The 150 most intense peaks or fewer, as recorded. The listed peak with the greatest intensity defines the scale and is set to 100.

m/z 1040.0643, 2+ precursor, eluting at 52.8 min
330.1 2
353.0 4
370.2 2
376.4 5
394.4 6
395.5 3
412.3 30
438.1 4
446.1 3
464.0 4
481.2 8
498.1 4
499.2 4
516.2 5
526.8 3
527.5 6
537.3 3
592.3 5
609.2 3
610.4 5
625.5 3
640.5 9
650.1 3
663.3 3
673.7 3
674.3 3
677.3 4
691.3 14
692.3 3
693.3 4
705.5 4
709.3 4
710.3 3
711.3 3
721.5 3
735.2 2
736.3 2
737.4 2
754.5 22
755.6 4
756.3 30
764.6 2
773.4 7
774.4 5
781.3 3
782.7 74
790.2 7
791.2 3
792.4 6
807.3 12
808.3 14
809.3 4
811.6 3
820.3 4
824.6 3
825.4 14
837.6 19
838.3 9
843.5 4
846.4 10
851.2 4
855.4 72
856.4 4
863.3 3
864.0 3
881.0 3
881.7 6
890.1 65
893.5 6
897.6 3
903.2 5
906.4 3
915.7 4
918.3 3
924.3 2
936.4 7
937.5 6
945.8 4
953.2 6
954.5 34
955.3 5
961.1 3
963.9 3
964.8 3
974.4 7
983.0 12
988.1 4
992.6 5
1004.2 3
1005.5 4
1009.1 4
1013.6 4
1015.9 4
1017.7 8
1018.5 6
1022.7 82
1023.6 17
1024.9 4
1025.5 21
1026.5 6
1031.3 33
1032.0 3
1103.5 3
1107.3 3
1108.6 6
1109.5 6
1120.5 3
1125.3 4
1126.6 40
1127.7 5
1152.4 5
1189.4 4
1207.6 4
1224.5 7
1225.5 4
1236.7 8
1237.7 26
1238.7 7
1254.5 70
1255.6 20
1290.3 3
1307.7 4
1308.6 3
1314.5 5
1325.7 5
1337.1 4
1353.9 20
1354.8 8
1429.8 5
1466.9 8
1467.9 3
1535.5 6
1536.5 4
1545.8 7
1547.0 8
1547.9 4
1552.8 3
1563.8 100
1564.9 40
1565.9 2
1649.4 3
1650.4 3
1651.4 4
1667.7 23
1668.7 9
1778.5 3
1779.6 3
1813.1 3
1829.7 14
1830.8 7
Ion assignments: [(412.3, "y3"), (640.5, "y5"), (754.5, "y6"), (855.4, "y7"), (954.5, "y8"), (1025.5, "y9"), (1126.6, "y10"), (1254.5, "y11"), (1353.9, "y12"), (1466.9, "y13"), (1563.8, "y14"), (782.7, "y14^2"), (846.4, "y15^2"), (890.1, "y16^2"), (983.0, "y18^2"), (516.2, "b5"), (825.4, "b8"), (1224.5, "b12"), (1325.7, "b13"), (1552.8, "b15"), (1667.7, "b16"), (1829.7, "b17"), (737.4, "y6-NH3"), (838.3, "y7-NH3"), (1236.7, "y11-H2O"), (1237.7, "y11-NH3"), (1545.8, "y14-H2O"), (370.2, "b4-H2O"), (498.1, "b5-H2O"), (499.2, "b5-NH3"), (709.3, "b7-NH3"), (807.3, "b8-H2O"), (808.3, "b8-NH3"), (1207.6, "b12-NH3"), (837.6, "y15-H2O^2 or y7-H2O"), (1031.3, "precursor-H2O^2"), (755.6, "y6 isotope"), (809.3, "b8-NH3 isotope"), (856.4, "y7 isotope"), (955.3, "y8 isotope"), (1127.7, "y10 isotope"), (1225.5, "b12 isotope"), (1238.7, "y11-NH3 isotope"), (1255.6, "y11 isotope"), (1354.8, "y12 isotope"), (1467.9, "y13 isotope"), (1564.9, "y14 isotope"), (1668.7, "b16 isotope"), (1830.8, "b17 isotope")]
Top hit: NGESQPLVQTAVTNIDR(+6.02)PK(+6.02) (0.99)
Mods: a heavy SILAC label on R17 and a heavy SILAC label on K19
Molecular formula: C75[13C]12H147N27O31
Precursor mass error: -0.9 ppm
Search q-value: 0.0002
Residues the ladder does not order: G2-E3, P18-K19

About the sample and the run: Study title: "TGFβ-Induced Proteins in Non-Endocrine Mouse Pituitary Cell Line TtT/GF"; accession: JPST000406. The biological source of the sample is Mus musculus. The study asks which proteins are induced by TGFβ in the mouse pituitary cell line TtT/GF, which has folliculostellate and pericyte-like properties. SILAC was used: vehicle-treated cells in light medium were mixed with heavy-labelled cells treated with TGFβ or with the TGFβ receptor I inhibitor SB431542, in three experiments, with fractionated samples measured twice. Proteins were subjected to digestion with trypsin. The experiment used LTQ Orbitrap as its mass spectrometer. Fragment masses are of low resolution, good to about 0.5 m/z.